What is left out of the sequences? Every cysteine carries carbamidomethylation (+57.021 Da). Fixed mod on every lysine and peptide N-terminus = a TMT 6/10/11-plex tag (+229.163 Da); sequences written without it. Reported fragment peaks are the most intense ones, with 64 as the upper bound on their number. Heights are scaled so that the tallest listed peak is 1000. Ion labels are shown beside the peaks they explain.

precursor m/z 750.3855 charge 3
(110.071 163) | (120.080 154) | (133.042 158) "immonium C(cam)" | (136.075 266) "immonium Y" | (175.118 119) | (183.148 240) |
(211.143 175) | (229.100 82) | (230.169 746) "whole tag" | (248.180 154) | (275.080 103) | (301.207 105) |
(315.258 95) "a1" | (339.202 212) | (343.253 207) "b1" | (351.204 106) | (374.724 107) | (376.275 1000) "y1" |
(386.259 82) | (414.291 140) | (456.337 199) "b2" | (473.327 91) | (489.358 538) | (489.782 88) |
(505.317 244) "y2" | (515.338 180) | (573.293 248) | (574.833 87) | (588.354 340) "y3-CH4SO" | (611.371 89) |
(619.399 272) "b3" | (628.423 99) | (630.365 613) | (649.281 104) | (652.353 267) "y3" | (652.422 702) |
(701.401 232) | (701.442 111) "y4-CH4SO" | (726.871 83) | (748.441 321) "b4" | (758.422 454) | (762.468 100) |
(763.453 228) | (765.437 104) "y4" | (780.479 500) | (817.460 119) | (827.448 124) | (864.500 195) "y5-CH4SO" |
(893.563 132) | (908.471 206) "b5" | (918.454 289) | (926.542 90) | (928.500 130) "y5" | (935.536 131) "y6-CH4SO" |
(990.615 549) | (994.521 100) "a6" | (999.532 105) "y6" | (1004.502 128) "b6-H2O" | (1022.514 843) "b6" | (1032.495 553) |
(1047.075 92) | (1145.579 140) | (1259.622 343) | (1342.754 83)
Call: LLYECNPMAYIM(+15.99)EK
Estimated confidence: 0.99
Modified residues: oxidation on M12
Molecular formula: C95[13C]8H163N19[15N]2O28S3
Calculated mass: 2248.1348 Da
Precursor mass error: -0.0 ppm
Matched intensity: 41%
Bond coverage: 12 of 13
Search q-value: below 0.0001
From protein: Fructose-1,6-bisphosphatase 1 (FBP1, A0ABI7WF20)
Likely interfering peptide: ALTDAGCNLNPLQYIK (3+, m/z 750.42): b2 = 414.29 | y2 = 489.36 | b3 = 515.34 | b4 = 630.37 | y3 = 652.42 | b5 = 701.40 | b6 = 758.42 | y4 = 780.48 | y5 = 893.56 | b7 = 918.45 | y6 = 990.62 | b8 = 1032.50 | b9 = 1145.58 | b10 = 1259.62

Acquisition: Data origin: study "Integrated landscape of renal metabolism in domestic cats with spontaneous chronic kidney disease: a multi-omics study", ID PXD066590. Organism: Felis catus. Sample details: material: kidney cortex. Digestion was done with trypsin. The mass spectrometer used for acquisition was Orbitrap Fusion Lumos.